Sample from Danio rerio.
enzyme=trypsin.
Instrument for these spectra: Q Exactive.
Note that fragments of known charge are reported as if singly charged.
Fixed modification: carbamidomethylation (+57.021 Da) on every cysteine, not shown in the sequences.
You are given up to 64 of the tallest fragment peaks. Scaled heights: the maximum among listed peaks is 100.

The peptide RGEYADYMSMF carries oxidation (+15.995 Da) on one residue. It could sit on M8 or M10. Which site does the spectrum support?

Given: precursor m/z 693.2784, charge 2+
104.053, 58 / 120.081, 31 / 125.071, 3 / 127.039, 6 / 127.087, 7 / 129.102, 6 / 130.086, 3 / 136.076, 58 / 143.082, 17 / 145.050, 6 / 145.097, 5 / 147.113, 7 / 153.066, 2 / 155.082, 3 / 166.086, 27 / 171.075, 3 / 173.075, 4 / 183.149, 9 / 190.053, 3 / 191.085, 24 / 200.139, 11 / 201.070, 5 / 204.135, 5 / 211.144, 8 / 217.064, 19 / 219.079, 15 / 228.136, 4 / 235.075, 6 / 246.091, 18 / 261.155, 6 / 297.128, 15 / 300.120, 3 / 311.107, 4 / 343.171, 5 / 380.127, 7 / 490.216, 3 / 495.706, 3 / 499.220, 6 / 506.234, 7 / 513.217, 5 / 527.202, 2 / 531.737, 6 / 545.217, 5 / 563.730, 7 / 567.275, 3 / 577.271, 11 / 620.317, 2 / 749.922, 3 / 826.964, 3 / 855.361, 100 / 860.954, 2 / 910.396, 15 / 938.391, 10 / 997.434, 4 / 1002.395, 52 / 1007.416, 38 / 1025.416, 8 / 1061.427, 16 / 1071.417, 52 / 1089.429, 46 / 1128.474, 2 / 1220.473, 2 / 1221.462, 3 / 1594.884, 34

Modification site M8, peptide RGEYADYM(+15.99)SMF. What is seen for y2 at 297.128, b8 at 1002.395 and b9 at 1089.429 fits M8 and does not fit M10.

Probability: 99%
Explained peaks: [(104.053, "immonium M"), (120.081, "immonium F"), (136.076, "immonium Y"), (166.086, "y1"), (191.085, "internal-SM-CO"), (201.070, "internal-SM-H2O"), (217.064, "internal-M(+15.99)S-H2O"), (219.079, "internal-SM"), (235.075, "internal-M(+15.99)S"), (297.128, "y2"), (311.107, "internal-YM(+15.99)"), (343.171, "b3"), (506.234, "b4"), (545.217, "b9++"), (577.271, "b5"), (855.361, "b7"), (938.391, "b8-CH4SO"), (1002.395, "b8"), (1061.427, "a9"), (1071.417, "b9-H2O"), (1089.429, "b9"), (1220.473, "b10")]